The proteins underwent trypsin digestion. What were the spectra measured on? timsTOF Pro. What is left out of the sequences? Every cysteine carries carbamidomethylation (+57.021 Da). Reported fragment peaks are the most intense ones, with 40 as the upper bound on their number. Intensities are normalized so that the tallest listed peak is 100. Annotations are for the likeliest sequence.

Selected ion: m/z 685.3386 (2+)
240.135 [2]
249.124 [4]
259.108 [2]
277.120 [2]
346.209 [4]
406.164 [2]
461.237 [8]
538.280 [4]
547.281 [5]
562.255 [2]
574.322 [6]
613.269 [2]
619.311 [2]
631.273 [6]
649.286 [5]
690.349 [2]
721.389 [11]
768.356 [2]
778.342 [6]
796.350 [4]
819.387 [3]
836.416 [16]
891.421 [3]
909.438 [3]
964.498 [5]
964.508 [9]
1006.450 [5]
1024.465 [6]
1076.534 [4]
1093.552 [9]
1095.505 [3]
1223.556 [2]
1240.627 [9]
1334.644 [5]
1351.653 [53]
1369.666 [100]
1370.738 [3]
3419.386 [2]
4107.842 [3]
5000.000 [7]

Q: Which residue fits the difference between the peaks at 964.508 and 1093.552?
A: They sit 129.044 apart, and that matches glutamate (E) (residue mass 129.043).

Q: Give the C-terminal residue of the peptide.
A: The residue is lysine (K).

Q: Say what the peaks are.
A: 346.209 (y3); 461.237 (y4); 574.322 (y5); 721.389 (y6); 836.416 (y7); 964.508 (y8); 1093.552 (y9); 547.281 (y9++); 1240.627 (y10); 277.120 (b2); 406.164 (b3); 649.286 (b5); 796.350 (b6); 909.438 (b7); 1024.465 (b8); 1095.505 (b9); 1223.556 (b10); 819.387 (y7-NH3); 1076.534 (y9-NH3); 538.280 (y9-H2O++); 259.108 (b2-H2O); 631.273 (b5-H2O); 778.342 (b6-H2O); 891.421 (b7-H2O); 1006.450 (b8-H2O); 249.124 (a2); 768.356 (a6); 1369.666 (p)

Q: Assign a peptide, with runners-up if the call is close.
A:
  EFEKDFIDAQK, probability 0.99

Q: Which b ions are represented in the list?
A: b2, b3, b5, b6, b7, b8, b9 and b10.

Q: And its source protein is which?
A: F-BAR domain-containing protein (QVE165_LOCUS3271, A0A813RLL1, Adineta steineri), residues 156 to 166; number of other genes with the same peptide: 3.